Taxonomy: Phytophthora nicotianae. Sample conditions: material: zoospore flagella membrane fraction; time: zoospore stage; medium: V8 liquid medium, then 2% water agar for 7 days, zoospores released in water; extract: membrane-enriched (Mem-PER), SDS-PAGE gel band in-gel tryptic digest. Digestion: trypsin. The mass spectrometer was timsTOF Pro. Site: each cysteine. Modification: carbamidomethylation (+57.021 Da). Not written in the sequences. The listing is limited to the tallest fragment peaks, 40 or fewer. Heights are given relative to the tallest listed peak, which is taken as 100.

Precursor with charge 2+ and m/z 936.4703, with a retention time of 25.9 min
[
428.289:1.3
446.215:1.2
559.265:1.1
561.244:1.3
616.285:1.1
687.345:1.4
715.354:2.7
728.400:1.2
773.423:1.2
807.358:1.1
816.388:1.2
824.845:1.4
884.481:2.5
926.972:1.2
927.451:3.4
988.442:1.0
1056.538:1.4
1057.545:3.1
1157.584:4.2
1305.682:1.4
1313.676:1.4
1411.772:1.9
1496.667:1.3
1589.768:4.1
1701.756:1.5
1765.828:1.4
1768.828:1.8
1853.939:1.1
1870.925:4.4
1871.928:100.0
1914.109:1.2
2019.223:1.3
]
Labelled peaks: [(1871.928, "p+"), (1157.584, "y12+"), (927.451, "p-H2O++"), (715.354, "b7+"), (884.481, "y9+"), (1313.676, "y14+"), (1056.538, "y11+"), (428.289, "y4+"), (816.388, "b8+"), (728.400, "y7+"), (559.265, "b5+"), (616.285, "b6+"), (988.442, "b10+")]
Candidate sequences: {"IGECVGVTGDGVNDAPALK": "strong"}
Molecular formula: C78H130N22O29S
Precursor error: +8.8 ppm
Intensity explained: 79%
Neutral mass: 1870.926 Da
Residues whose order the peaks leave open: I1-V5, G9-D10, G11-V12, N13-A15, P16-K19